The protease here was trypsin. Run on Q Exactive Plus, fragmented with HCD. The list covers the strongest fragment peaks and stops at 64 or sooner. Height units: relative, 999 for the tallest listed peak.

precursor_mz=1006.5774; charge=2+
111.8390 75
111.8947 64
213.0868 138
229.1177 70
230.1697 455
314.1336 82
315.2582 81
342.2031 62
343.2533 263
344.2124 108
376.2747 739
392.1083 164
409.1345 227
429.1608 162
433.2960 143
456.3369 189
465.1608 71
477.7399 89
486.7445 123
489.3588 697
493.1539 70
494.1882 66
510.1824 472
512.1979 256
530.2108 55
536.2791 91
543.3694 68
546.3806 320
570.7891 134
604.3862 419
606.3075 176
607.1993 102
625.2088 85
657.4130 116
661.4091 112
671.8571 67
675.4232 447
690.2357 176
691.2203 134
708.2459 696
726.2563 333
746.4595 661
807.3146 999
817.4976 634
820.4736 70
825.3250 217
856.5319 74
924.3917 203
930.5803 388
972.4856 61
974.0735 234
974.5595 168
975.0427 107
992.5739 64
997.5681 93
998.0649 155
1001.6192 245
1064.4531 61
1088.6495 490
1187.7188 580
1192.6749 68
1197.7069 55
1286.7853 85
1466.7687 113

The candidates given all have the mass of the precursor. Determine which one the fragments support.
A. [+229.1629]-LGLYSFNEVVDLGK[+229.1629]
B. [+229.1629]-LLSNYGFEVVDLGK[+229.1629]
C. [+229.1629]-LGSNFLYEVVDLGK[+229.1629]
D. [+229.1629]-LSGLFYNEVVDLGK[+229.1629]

Choose B, [+229.1629]-LLSNYGFEVVDLGK[+229.1629].

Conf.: secure
Annotation: {"whole tag": 230.1697, "a1": 315.2582, "b1": 343.2533, "y1": 376.2747, "y2": 433.2960, "b2": 456.3369, "b3": 543.3694, "y3": 546.3806, "b4": 657.4130, "y4": 661.4091, "b5": 820.4736, "precursor-H2O^2": 997.5681, "precursor-NH3^2": 998.0649, "y9": 1192.6749, "b11": 1466.7687}